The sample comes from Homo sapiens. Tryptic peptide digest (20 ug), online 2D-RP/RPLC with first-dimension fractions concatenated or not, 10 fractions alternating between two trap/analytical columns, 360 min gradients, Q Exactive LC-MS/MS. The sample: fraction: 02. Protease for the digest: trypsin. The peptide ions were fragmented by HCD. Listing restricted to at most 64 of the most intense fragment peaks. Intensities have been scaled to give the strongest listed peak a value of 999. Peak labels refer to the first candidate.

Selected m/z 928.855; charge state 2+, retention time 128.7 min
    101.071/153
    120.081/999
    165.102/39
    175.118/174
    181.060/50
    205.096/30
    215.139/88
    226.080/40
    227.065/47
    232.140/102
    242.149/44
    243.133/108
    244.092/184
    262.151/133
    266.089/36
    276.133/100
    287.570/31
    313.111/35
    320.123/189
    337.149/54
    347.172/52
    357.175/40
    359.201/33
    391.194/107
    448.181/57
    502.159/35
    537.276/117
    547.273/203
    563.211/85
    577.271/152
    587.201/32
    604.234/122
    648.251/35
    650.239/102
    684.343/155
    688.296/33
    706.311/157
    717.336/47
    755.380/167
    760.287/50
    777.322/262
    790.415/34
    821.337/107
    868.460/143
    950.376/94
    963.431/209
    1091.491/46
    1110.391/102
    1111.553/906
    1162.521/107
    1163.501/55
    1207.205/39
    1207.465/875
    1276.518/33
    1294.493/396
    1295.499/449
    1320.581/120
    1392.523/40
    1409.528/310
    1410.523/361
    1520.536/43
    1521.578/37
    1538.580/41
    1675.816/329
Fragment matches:
101.07,imm Q
120.08,imm F
175.12,y1
205.10,int. GF
244.09,int. QD
262.15,y2
276.13,int. FQ
320.12,b3
391.19,y3
448.18,b4
502.16,int. PC[Carbamidomethyl]ED
563.21,b5
577.27,y4
604.23,y9++
650.24,b6
688.30,y5-H2O
706.31,y5
760.29,y12-H2O++
821.34,y6
950.38,y7
1207.47,y9
1294.49,y10
1295.50,y10 isotope
1409.53,y11
1410.52,y11 isotope
1520.54,y12-NH3
Top hit: N[Deamidated]GFQDSPC[Carbamidomethyl]EDEWESR (99%)
Neutral mass: 1855.695 Da